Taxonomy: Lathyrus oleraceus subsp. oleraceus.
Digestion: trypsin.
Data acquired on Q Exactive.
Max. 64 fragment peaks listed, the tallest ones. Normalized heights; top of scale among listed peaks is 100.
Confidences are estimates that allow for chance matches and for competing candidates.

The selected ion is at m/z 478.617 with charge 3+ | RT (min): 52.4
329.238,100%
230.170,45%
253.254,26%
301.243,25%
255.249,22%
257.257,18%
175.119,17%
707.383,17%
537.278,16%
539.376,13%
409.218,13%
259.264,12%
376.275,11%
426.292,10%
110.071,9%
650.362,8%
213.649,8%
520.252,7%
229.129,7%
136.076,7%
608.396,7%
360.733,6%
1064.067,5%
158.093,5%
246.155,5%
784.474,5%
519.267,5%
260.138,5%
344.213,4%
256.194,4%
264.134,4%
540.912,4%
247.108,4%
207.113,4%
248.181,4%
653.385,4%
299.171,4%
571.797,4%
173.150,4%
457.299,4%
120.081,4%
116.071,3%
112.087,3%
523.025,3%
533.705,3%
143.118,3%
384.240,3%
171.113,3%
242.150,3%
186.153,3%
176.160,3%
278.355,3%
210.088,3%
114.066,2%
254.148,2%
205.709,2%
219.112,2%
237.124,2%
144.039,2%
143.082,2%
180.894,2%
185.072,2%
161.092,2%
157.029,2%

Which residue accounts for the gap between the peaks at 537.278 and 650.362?
The distance between the peaks is 113.084, which fits the residue mass of leucine or isoleucine (L/I), 113.084.

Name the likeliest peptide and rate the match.
- [TMT6plex]-VPISTGLQYAR [99%]

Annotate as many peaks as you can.
329.238 is b1, 230.170 is intact tag, 301.243 is a1, 175.119 is y1, 707.383 is y6, 537.278 is y4, 539.376 is b3, 409.218 is y3, 426.292 is b2, 650.362 is y5, 520.252 is y4-NH3, 229.129 is y2-NH3, 136.076 is imm(Y), 608.396 is b4-H2O, 158.093 is y1-NH3, 246.155 is y2, 784.474 is b6, 519.267 is y4-H2O, 299.171 is GLQ internal, 112.087 is imm(R-NH3), 143.118 is GL-CO internal, 171.113 is GL internal, 242.150 is LQ internal

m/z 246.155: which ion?
That's y2 at m/z 246.155, in other words the last 2 residues (AR), charge 1+.

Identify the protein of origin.
acylaminoacyl-peptidase (KIW84_063256, A0A9D5A9E3, Pisum sativum), residues 769 to 779.

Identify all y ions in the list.
y1, y2, y3, y4, y5 and y6.